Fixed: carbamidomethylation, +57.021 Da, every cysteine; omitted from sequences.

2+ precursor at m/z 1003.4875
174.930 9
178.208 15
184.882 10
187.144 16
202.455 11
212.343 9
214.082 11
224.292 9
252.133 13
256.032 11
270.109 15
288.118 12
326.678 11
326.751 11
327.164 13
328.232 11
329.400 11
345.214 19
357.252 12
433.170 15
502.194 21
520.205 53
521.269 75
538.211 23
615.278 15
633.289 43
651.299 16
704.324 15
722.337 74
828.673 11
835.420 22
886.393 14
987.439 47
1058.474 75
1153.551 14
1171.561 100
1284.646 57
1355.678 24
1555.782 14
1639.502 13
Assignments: 270.109 b3-H2O; 288.118 b3; 433.170 b4-H2O; 520.205 b5-H2O; 521.269 y5; 538.211 b5; 633.289 b6-H2O; 651.299 b6; 704.324 b7-H2O; 722.337 b7; 835.420 b8; 886.393 y8; 987.439 y9; 1058.474 y10; 1153.551 y11-H2O; 1171.561 y11; 1284.646 y12; 1355.678 y13
Assignment: [Acetyl]-TGSYSLAILATYSDGSTTR (0.85)
Molecular formula: C86H136N22O33; Calculated mass: 2004.9640 Da; Mass error: -1.8 ppm; Share of listed intensity explained: 72%; Protein: Hypothetical lipoprotein (Fjoh_0405, A5FMX3); Location: 124-142; Organism: Flavobacterium johnsoniae; Precursor neutral mass: 2004.960 Da

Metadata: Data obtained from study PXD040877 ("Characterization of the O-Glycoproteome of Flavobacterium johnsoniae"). Organism(s): Flavobacterium johnsoniae UW101. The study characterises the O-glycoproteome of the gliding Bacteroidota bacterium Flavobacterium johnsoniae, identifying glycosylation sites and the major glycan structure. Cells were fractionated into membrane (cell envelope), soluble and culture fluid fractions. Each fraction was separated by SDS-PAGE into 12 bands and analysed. The sample: strain: UW101; extract: SDS-PAGE gel bands, trypsin digest. Protein digestion was performed with trypsin. For these measurements the instrument was Orbitrap Fusion Lumos.